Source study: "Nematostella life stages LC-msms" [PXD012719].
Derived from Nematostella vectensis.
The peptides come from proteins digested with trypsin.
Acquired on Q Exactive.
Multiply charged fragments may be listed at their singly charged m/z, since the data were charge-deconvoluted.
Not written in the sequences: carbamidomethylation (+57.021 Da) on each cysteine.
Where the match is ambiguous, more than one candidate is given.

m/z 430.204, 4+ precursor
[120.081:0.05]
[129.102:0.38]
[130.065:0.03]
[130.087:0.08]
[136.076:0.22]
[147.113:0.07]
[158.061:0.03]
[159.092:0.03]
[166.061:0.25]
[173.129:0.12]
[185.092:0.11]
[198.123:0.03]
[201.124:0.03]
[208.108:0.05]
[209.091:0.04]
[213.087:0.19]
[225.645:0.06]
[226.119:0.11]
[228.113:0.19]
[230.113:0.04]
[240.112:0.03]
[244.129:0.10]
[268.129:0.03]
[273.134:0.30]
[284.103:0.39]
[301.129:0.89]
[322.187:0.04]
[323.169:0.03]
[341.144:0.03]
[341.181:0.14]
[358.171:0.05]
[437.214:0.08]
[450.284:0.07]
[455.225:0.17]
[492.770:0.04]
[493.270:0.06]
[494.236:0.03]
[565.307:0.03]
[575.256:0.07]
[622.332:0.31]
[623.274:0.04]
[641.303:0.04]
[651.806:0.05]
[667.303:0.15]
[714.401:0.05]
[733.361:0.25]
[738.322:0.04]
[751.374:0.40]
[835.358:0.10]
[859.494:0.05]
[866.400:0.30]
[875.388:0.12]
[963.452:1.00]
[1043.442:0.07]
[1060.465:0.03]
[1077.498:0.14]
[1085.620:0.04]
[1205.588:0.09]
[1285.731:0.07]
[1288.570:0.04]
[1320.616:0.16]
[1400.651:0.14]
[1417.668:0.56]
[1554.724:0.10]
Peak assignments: 120.08 is Imm-F, 129.10 is y1-H2O, 130.09 is y1-NH3, 136.08 is Imm-Y, 147.11 is y1, 185.09 is int PD-CO, 213.09 is int PD, 225.65 is y3^2, 244.13 is int DK, 273.13 is a2, 301.13 is b2, 341.18 is int PDK, 358.17 is int DKN, 450.28 is y3, 455.23 is int PDKN, 565.31 is y4, 622.33 is y5, 641.30 is b5, 651.81 is y11-H2O^2, 667.30 is int PDKNPD, 733.36 is y6-H2O, 738.32 is b6-NH3, 751.37 is y6, 866.40 is y7, 963.45 is y8, 1060.47 is y9-NH3, 1077.50 is y9, 1205.59 is y10, 1320.62 is y11, 1400.65 is y12-NH3, 1417.67 is y12, 1554.72 is y13
Best match: YHPDKNPDEGDRFK
Certainty: 99%
Modified residues: none | Calculated monoisotopic mass: 1716.7856 Da | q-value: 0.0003 | Source protein: DnaJ homolog subfamily A member 1 (NEMVEDRAFT_v1g241689, A7RZ26) | Order taken from the database: R12-F13